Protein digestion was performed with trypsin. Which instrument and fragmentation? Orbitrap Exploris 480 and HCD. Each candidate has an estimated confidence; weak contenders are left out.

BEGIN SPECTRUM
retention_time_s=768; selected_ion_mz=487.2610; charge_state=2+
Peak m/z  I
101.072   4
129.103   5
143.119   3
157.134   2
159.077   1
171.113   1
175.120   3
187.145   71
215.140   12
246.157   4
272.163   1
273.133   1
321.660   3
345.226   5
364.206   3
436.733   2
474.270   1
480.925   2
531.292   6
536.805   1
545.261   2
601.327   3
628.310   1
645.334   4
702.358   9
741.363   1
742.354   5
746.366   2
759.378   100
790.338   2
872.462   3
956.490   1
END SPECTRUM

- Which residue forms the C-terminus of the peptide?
  Arginine, written R.

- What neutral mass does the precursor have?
  972.507 Da; that is (m/z − 1.00728) times 2.

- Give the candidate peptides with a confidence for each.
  {"TLGGNGEGLR": 0.99}

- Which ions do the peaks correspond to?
  internal-LG-CO 143.119
internal-LG 171.113
y1 175.120
a2 187.145
b2 215.140
b3 272.163
y3 345.226
y9²⁺ 436.733
y4 474.270
y5 531.292
y6-NH3 628.310
y6 645.334
y7 702.358
y8-H2O 741.363
y8-NH3 742.354
y8 759.378
y9 872.462

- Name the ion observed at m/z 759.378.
  The signal at m/z 759.378 is annotated y8: the last 8 residues (GGNGEGLR), charge 1+.

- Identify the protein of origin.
  Ferredoxin oxidoreductase (GFC01_08280, A0A6N7IS17, Desulfofundulus thermobenzoicus), residues 133 to 142 (shared; other genes: 1).